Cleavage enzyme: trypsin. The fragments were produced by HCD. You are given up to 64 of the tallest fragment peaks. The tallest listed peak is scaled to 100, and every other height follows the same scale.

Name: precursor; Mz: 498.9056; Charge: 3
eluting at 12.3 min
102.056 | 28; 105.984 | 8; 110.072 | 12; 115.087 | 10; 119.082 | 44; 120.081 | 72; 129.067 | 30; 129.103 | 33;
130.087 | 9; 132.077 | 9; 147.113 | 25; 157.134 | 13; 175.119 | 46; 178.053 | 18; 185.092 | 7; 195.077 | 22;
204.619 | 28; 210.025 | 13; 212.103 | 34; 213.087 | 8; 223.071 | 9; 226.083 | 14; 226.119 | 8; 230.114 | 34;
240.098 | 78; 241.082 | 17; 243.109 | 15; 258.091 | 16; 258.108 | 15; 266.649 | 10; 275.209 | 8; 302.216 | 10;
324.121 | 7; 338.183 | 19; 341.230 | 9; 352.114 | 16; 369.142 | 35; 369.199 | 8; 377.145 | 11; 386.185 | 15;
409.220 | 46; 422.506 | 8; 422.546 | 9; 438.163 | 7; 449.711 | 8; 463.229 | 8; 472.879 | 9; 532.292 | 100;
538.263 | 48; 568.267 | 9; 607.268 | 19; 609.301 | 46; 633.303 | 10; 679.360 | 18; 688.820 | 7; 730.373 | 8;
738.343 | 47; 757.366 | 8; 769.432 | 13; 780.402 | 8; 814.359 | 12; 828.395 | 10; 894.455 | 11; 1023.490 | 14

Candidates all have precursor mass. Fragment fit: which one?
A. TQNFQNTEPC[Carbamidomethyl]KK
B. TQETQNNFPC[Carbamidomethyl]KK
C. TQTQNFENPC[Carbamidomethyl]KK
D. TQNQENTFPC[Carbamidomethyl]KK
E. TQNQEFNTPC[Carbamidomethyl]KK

Option D. Compare the matched b and y ions: 6 for A, 7 for B, 6 for C, 10 for D and 8 for E.

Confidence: 99%
Peak assignments:
| m/z | ion |
|---|---|
| 102.06 | Imm-E |
| 120.08 | Imm-F |
| 129.10 | y1-H2O |
| 130.09 | y1-NH3 |
| 147.11 | y1 |
| 212.10 | b2-H2O |
| 213.09 | b2-NH3 |
| 230.11 | b2 |
| 266.65 | y4 2+ |
| 275.21 | y2 |
| 386.19 | internal PC[Carbamidomethyl]K |
| 532.29 | y4 |
| 633.30 | y10 2+ |
| 679.36 | y5 |
| 688.82 | y11-NH3 2+ |
| 780.40 | y6 |
| 894.46 | y7 |
| 1023.49 | y8 |